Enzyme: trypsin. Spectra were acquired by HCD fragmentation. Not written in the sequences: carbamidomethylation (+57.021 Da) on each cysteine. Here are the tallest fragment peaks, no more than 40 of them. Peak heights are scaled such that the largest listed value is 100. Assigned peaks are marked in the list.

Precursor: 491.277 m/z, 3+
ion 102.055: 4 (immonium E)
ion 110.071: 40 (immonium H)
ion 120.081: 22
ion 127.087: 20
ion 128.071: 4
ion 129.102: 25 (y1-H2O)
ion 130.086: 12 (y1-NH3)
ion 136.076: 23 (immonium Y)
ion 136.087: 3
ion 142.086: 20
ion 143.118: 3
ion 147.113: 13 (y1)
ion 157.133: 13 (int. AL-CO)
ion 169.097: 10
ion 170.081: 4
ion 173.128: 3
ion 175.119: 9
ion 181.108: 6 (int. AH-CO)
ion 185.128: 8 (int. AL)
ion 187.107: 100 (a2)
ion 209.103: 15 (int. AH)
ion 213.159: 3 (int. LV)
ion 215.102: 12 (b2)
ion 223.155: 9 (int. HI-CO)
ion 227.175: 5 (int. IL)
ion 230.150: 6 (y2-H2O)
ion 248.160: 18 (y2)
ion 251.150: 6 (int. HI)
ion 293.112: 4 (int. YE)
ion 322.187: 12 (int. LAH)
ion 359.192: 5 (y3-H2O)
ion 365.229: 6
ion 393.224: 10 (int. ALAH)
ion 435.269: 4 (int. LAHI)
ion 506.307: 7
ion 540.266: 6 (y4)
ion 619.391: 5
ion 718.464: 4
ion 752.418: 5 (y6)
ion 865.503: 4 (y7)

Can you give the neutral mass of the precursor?
Mass (neutral) 1470.809 Da, computed as (m/z − 1.00728) × 3.

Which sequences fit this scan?
DVALAHILVYETK (very high)

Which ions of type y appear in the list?
y1, y2, y4, y6 and y7.